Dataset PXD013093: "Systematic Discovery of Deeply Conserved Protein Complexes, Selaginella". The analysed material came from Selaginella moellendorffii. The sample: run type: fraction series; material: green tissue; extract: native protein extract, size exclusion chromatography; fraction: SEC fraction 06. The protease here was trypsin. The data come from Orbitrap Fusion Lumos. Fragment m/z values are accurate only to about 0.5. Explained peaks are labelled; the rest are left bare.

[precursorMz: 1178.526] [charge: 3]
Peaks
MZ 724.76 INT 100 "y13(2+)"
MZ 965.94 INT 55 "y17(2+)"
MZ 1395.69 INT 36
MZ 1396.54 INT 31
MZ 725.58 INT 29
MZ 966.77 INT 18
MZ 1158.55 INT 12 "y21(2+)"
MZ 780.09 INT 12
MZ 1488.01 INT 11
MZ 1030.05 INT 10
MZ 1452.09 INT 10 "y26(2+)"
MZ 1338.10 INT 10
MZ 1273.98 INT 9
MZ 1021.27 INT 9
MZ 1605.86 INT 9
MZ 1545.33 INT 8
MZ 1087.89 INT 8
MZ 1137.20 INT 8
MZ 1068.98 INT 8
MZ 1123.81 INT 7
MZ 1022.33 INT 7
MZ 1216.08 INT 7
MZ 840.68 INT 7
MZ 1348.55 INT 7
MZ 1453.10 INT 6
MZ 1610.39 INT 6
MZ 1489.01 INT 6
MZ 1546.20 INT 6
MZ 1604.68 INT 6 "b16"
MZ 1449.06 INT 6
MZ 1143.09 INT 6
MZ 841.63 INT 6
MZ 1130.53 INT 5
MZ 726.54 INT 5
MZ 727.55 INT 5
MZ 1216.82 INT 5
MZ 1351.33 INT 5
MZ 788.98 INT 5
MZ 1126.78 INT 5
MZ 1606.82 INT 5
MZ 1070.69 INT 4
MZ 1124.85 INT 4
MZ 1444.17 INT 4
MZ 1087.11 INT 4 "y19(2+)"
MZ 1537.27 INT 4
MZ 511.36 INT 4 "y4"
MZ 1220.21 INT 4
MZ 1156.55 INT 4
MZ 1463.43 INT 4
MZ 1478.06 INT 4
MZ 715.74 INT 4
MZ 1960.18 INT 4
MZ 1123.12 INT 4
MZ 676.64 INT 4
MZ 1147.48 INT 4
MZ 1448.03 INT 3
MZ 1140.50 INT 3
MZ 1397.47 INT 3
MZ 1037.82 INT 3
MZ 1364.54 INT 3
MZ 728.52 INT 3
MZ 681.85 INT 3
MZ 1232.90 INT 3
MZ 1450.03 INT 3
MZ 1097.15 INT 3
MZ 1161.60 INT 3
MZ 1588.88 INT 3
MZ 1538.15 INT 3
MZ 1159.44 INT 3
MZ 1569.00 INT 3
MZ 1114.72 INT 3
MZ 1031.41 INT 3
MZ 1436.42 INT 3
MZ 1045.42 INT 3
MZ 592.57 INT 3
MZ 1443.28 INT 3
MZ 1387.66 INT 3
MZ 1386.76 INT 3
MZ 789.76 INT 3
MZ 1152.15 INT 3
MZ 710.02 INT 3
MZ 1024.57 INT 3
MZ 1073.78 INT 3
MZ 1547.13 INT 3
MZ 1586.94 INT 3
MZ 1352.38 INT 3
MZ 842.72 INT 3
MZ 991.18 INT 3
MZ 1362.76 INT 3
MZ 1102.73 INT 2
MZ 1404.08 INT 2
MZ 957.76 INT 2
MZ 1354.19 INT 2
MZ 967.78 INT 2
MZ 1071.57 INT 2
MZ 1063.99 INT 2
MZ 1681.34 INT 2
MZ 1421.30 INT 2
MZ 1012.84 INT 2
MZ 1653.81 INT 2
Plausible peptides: {"ASASEDAIDEDDAADQPQEQPPADNISLEHQAR": "low"}